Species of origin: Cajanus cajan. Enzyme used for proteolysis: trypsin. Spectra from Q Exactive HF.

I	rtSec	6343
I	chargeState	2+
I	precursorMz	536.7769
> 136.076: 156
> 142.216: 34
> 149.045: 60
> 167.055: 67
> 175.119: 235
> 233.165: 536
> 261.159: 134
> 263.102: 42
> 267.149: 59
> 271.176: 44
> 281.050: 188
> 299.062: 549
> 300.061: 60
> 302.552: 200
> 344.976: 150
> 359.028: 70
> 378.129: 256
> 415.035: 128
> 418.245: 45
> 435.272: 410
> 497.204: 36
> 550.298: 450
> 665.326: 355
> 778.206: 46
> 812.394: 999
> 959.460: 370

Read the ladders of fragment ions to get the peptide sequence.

Neutral precursor mass: 1071.539 Da, from m/z 536.7769 at charge 2+.

The y ions, taken from the C-terminus, build up from water plus a proton (19.018):
y1 175.119: +156.101 = R
y3 435.272: +260.153 = a gap that fits F + L/I (order open)
y4 550.298: +115.026 = D
y5 665.326: +115.028 = D
y6 812.394: +147.068 = F
y7 959.460: +147.066 = F
The whole peptide (MH+) lies 113.09 above the last y ion, matching L/I

Combined: LFFDD[260.153]R. These steps give only the mass of each gap. L = Leu or Ile.

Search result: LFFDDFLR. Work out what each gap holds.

The gap of 260.153 is FL, calculated 260.152.
The whole peptide comes to 1071.539 Da, against 1071.539 measured.

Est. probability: 99%
Explained peaks: 175.119 = y(1), 233.165 = a(2), 261.159 = b(2), 263.102 = int. FD, 271.176 = y(2)-NH3, 378.129 = int. FDD, 418.245 = y(3)-NH3, 435.272 = y(3), 550.298 = y(4), 665.326 = y(5), 812.394 = y(6), 959.460 = y(7)